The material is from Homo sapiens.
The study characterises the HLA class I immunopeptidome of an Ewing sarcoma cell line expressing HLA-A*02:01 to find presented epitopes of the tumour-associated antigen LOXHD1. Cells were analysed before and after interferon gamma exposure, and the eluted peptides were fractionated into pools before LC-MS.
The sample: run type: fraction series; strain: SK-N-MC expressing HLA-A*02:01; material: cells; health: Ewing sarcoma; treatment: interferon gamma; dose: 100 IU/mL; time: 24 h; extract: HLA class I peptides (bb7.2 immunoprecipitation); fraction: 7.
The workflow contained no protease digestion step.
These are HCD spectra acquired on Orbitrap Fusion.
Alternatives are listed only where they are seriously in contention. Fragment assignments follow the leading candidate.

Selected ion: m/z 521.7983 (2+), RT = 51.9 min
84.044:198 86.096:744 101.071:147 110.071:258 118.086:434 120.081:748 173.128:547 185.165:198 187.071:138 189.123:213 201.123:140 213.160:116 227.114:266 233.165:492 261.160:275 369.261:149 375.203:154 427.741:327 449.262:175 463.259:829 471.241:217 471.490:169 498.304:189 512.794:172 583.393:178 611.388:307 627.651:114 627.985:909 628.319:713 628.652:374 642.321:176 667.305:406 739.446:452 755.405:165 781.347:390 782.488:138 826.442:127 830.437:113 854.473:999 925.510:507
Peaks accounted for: 118.086 = y1 +V; 189.123 = y2 +A; 830.437 = y7; 213.160 = b2 +VL; 369.261 = b3 +R; 498.304 = b4 +E; 611.388 = b5 +I; 739.446 = b6 +Q; 854.473 = b7 +D; 427.741 = b7 2+; 925.510 = b8 +A; 463.259 = b8 2+; 185.165 = a2; 583.393 = a5; 512.794 = prec-H2O 2+; 187.071 = int(DA); 84.044 = E-H2O immonium; 86.096 = L/I immonium; 101.071 = Q immonium
Candidates:
#1 VLREIQDAV	very strong, 99%
Formula: C45H79N13O15
Calculated mass: 1041.5819 Da
Error: +0.2 ppm
Intensity explained: 48%
Bonds covered: 7 of 8
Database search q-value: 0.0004
Source protein: Antigen peptide transporter 2 (TAP2, Q03519)
Precursor neutral mass: 1041.582 Da
Order not fixed by the main ion series: V1-L2